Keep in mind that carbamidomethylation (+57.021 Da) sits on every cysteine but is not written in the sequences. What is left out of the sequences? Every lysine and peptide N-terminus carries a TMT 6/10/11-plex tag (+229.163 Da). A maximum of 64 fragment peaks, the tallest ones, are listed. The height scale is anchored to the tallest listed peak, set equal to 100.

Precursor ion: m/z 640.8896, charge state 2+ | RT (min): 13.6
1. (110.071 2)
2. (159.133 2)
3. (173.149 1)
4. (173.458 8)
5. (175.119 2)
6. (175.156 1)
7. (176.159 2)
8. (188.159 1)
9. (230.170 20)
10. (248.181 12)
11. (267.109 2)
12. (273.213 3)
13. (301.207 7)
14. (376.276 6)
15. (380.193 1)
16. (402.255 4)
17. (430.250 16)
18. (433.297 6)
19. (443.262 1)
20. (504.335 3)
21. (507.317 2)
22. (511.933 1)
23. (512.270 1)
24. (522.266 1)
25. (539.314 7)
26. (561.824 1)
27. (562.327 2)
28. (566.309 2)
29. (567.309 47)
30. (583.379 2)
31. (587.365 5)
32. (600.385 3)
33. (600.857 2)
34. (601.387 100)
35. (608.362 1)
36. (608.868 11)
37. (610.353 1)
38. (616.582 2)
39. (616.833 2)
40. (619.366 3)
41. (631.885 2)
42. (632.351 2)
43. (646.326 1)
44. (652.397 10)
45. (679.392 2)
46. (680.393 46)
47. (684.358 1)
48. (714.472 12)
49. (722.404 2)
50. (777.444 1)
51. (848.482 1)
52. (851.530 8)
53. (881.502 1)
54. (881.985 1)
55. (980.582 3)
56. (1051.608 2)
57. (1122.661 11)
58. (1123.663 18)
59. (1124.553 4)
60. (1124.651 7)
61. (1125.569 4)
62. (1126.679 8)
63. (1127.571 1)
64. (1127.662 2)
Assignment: AEHIPAGK (confident, 99%)
PTMs: only the fixed ones
Precursor error: -0.6 ppm
Protein: PDZ and LIM domain protein 5 (PDLIM5, Q96HC4)
Neutral mass: 1279.765 Da
Marked peaks: 376.28 -> y1, 433.30 -> y2, 504.34 -> y3, 601.39 -> y4, 714.47 -> y5, 851.53 -> y6, 301.21 -> b1, 430.25 -> b2, 567.31 -> b3, 680.39 -> b4, 777.44 -> b5, 848.48 -> b6, 583.38 -> y4-H2O, 273.21 -> a1, 402.26 -> a2, 539.31 -> a3, 652.40 -> a4, 631.89 -> precursor-H2O++, 267.11 -> int EH, 380.19 -> int EHI, 110.07 -> Imm-H, 230.17 -> cleaved tag

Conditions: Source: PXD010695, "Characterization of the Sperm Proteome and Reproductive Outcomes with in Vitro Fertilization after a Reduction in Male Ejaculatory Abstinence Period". Sample from Homo sapiens. Sample conditions: material: sperm from semen; clinical group: normal. Peptides were generated by digestion with trypsin. The peptide ions were fragmented by HCD; the mass spectrometer was Orbitrap Fusion.